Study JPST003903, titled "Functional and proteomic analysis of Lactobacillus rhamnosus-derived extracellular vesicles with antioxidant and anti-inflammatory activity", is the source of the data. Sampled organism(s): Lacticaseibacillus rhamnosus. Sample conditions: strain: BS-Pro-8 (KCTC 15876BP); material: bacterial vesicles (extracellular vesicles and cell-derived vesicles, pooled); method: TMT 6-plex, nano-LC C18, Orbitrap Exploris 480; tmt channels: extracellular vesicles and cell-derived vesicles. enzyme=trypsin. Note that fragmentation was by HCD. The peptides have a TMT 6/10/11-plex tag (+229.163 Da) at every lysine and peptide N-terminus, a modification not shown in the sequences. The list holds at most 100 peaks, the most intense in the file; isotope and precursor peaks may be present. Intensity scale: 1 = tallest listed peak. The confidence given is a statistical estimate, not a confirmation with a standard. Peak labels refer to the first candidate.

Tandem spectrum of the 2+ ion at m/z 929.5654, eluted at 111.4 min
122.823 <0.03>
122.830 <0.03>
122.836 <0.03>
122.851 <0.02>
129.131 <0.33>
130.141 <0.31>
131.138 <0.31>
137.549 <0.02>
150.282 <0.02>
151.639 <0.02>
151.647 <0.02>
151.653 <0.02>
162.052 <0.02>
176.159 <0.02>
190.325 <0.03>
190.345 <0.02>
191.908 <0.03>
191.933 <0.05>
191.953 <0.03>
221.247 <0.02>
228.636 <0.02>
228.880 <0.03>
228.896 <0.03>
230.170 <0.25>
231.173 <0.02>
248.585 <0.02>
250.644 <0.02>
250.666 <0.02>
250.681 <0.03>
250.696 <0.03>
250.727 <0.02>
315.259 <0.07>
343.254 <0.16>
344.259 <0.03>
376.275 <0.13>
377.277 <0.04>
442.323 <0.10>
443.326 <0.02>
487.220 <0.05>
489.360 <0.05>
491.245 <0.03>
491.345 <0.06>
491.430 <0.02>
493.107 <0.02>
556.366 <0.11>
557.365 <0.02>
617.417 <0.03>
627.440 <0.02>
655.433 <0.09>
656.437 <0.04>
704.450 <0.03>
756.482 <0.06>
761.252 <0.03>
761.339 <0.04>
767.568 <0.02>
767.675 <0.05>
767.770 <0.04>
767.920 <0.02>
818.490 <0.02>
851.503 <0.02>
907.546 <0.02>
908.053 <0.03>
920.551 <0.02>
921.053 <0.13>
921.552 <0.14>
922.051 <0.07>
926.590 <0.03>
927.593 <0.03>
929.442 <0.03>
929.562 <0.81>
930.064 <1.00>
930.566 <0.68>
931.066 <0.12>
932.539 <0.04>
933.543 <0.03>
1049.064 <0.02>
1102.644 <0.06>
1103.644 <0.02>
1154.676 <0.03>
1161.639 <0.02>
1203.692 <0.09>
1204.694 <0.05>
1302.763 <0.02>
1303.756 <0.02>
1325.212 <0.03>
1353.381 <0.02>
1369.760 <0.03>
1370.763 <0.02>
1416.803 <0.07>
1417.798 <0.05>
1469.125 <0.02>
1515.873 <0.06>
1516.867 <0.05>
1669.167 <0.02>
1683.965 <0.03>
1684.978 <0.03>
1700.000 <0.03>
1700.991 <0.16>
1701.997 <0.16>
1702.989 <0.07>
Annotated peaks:
376.275: y1
489.360: y2
617.417: y3
704.450: y4
818.490: y5
932.539: y6
1102.644: y8
1203.692: y9
1302.763: y10
1416.803: y11
1515.873: y12
343.254: b1
442.323: b2
556.366: b3
655.433: b4
756.482: b5
926.590: b7
1154.676: b9
1369.760: b11
315.259: a1
627.440: a4
920.551: precursor-18^2
921.053: precursor-17^2
929.562: precursor^2
230.170: whole tag
129.131: reporter
130.141: reporter
131.138: reporter
231.173: whole tag M+1
344.259: b1 M+1
377.277: y1 M+1
443.326: b2 M+1
557.365: b3 M+1
656.437: b4 M+1
921.552: precursor-17^2 M+1
922.051: precursor-17^2 M+2
927.593: b7 M+1
930.064: precursor^2 M+1
930.566: precursor^2 M+2
931.066: precursor^2 M+3
933.543: y6 M+1
1103.644: y8 M+1
1204.694: y9 M+1
1303.756: y10 M+1
1370.763: b11 M+1
1417.798: y11 M+1
1516.867: y12 M+1
First choice: IVNVTGLNNSQLK (confidence 0.99)
Formula: C76[13C]8H146N20[15N]2O24 | Calculated monoisotopic mass: 1857.1089 Da | Backbone bonds with an ion: 11 of 12 | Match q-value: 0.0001 | Observed mass: 1857.116 Da | Stretches of unproven order: G6-L7